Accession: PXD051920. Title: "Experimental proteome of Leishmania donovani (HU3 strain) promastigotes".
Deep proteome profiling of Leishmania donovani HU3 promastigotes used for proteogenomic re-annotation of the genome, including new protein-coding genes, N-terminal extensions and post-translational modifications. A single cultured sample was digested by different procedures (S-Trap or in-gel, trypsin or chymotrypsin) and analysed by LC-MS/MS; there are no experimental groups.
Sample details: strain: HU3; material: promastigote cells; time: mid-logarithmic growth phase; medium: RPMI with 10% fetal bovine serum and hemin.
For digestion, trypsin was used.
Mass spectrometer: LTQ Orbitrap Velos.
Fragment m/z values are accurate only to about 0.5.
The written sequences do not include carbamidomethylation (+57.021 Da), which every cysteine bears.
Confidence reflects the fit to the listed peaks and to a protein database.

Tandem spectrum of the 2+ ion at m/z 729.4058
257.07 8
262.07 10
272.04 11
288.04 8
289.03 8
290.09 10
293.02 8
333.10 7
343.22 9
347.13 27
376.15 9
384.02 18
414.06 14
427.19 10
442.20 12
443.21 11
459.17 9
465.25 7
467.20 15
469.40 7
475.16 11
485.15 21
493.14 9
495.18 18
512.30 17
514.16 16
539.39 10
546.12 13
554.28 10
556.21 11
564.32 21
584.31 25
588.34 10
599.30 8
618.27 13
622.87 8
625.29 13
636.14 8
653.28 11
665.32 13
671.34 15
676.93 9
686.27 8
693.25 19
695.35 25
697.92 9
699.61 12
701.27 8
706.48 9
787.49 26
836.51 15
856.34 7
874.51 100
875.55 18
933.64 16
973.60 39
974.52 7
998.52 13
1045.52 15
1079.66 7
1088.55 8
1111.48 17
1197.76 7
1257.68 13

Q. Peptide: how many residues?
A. 15 amino acid residues.

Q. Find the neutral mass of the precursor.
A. Subtract 1.00728 from the m/z and multiply the result by 2: 1456.797 Da.

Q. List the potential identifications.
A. AEAAAAVSAQQISLK (99%)

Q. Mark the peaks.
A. b3 (272.04), b4 (343.22), y3 (347.13), b5 (414.06), b6-H2O (467.20), b6 (485.15), b7 (584.31), y5 (588.34), b8-H2O (653.28), b8 (671.34), y7 (787.49), y8 (874.51), y8+i (875.55), y9 (973.60), y9+i (974.52), b11 (998.52), b12 (1111.48), y13 (1257.68)

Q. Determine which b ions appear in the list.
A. b3, b4, b5, b6, b7, b8, b11 and b12.